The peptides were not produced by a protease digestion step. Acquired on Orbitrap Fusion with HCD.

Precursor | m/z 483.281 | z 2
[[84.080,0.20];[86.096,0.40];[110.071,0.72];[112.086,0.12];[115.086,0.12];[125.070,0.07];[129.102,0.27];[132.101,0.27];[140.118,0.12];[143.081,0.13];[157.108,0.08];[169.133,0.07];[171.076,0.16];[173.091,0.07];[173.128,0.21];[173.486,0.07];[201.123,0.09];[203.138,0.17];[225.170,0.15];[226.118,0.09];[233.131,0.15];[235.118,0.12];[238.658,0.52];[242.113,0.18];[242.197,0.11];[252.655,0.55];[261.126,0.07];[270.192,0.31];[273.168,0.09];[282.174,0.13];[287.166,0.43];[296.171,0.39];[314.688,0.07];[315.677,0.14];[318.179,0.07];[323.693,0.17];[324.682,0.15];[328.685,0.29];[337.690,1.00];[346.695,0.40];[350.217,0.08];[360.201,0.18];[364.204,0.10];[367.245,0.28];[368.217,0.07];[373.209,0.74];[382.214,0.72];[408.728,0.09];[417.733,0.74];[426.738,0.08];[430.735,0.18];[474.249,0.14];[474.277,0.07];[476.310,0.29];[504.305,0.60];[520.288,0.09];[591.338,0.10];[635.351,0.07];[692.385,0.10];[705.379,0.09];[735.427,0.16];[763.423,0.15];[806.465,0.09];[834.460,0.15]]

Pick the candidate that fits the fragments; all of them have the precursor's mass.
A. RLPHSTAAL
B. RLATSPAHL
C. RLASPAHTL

A. Looking at matched b and y ions, we get 14 for A, 4 for B and 4 for C.

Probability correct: 0.99
Annotation:
| m/z | ion |
|---|---|
| 132.10 | y1 |
| 203.14 | y2 |
| 270.19 | b2 |
| 367.25 | b3 |
| 504.31 | b4 |
| 252.66 | b4 2+ |
| 591.34 | b5 |
| 296.17 | b5 2+ |
| 692.39 | b6 |
| 346.70 | b6 2+ |
| 763.42 | b7 |
| 382.21 | b7 2+ |
| 834.46 | b8 |
| 417.73 | b8 2+ |
| 350.22 | b3-NH3 |
| 287.17 | b5-H2O 2+ |
| 337.69 | b6-H2O 2+ |
| 373.21 | b7-H2O 2+ |
| 408.73 | b8-H2O 2+ |
| 242.20 | a2 |
| 476.31 | a4 |
| 735.43 | a7 |
| 806.47 | a8 |
| 474.28 | precursor-H2O 2+ |
| 115.09 | int. AA-CO |
| 143.08 | int. AA |
| 173.09 | int. TA |
| 235.12 | int. PH |
| 86.10 | immonium L/I |
| 110.07 | immonium H |
| 112.09 | immonium R-NH3 |